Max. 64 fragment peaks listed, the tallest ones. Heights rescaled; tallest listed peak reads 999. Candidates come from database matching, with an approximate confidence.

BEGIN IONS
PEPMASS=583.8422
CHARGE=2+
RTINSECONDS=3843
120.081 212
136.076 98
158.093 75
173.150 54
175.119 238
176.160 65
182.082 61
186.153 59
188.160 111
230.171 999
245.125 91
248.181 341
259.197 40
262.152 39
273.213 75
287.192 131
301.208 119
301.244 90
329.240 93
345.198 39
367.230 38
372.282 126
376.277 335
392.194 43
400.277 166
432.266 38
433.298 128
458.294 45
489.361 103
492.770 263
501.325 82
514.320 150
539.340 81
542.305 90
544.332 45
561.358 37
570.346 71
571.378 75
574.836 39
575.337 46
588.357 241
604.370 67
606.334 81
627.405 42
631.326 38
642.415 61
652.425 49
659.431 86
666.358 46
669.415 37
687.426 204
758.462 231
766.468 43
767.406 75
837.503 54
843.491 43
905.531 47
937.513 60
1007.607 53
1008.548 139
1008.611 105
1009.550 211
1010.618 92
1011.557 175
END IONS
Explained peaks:
imm(F): 120.081
y1-NH3: 158.093
y1: 175.119
cleaved tag: 230.171
y2-NH3: 245.125
a1: 259.197
y2: 262.152
b1: 287.192
a2: 372.282
y3-NH3: 392.194
b2: 400.277
b3: 501.325
b4-H2O: 570.346
precursor-H2O^2: 574.836
precursor-H2O^2+i: 575.337
b4: 588.357
a5: 659.431
y6: 666.358
b5-H2O: 669.415
b5: 687.426
b6: 758.462
y7: 767.406
b7: 905.531
Peptide call: [TMT6plex]-GITSVAFSR, 0.99
Elemental formula: C49[13C]4H88N13[15N]O15
Mass error: +3.5 ppm
Share of listed intensity explained: 46%
Cleavages seen: 8 of 8
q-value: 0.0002
Protein match: Guanine nucleotide-binding protein G(I)/G(S)/G(T) subunit beta-2 (Gnb2, P62880)
Protein positions: 272-280
Stretches of unproven order: none

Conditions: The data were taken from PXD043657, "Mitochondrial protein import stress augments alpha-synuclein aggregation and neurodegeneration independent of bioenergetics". This one is from Mus musculus. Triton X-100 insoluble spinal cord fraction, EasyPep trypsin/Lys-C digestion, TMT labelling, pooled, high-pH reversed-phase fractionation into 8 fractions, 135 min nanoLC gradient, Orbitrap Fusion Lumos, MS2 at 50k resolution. Sample conditions: material: spinal cord, Triton X-100 insoluble fraction; extract: 0.5% Triton X-100 insoluble fraction. Enzymatic digestion was performed using trypsin. Data were collected on Orbitrap Fusion Lumos.